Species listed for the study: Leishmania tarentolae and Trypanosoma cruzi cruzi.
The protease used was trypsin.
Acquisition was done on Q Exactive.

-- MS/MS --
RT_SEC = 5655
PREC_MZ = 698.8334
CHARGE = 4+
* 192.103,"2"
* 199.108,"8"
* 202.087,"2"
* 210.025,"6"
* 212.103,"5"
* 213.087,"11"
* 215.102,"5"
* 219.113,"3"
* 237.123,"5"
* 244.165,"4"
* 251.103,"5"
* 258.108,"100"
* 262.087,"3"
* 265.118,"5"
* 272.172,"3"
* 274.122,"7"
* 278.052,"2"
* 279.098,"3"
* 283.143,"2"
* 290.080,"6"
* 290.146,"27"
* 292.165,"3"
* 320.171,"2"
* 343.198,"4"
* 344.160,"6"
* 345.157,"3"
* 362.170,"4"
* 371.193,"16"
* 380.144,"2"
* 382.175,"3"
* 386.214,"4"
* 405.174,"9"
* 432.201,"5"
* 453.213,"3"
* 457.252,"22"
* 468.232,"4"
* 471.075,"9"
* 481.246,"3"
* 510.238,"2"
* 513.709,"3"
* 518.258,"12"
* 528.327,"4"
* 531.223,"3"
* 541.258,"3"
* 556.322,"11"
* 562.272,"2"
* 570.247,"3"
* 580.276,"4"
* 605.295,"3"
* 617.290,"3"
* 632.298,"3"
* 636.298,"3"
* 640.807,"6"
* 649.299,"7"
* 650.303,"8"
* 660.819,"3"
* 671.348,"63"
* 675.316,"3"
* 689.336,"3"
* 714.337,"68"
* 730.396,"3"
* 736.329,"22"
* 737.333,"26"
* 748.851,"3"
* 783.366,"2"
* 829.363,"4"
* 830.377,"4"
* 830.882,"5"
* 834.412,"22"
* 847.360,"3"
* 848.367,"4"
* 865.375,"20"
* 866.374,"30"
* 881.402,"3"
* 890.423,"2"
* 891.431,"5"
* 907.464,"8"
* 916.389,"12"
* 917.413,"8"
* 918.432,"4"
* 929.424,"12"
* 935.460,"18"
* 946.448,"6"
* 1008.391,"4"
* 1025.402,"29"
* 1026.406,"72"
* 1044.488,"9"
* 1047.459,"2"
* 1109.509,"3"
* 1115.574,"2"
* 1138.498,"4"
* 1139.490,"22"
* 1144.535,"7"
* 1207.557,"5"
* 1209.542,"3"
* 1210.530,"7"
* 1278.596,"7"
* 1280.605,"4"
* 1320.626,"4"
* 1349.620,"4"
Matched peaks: 272.172 -> y2 | 432.201 -> y3 | 617.290 -> y5 | 714.337 -> y6 | 829.363 -> y7 | 916.389 -> y8 | 1044.488 -> y9 | 1207.557 -> y10 | 1278.596 -> y11 | 1349.620 -> y12 | 675.316 -> y12++ | 748.851 -> y13++ | 830.377 -> y14++ | 929.424 -> y16++ | 386.214 -> b4 | 457.252 -> b5 | 556.322 -> b6 | 671.348 -> b7 | 834.412 -> b8 | 935.460 -> b9 | 468.232 -> b9++ | 918.432 -> b9-NH3 | 528.327 -> a6 | 907.464 -> a9 | 344.160 -> int(YTP-H2O) | 362.170 -> int(YTP) | 380.144 -> int(DYT) | 382.175 -> int(YFA) | 453.213 -> int(YFAA) | 580.276 -> int(PTYFA) | 830.882 -> y14++ iso1
Candidates, best first:
  RSAAAVDYTPTYFAAYKSDPGQC(cam)PR: almost certain
Precursor mass error: +0.7 ppm; Explained intensity: 35%; Protein: Uncharacterized protein (LtaPh_0807300, A0A640KB24); Residues: 72-96; Organism: Leishmania tarentolae
Probable second peptide in the scan: DAALC(cam)ESMLDDR, 2+, precursor 698.30. Ions: 258.108 -> b3 | 290.146 -> y2 | 371.193 -> b4 | 405.174 -> y3 | 518.258 -> y4 | 531.223 -> b5 | 649.299 -> y5 | 736.329 -> y6 | 865.375 -> y7 | 1025.402 -> y8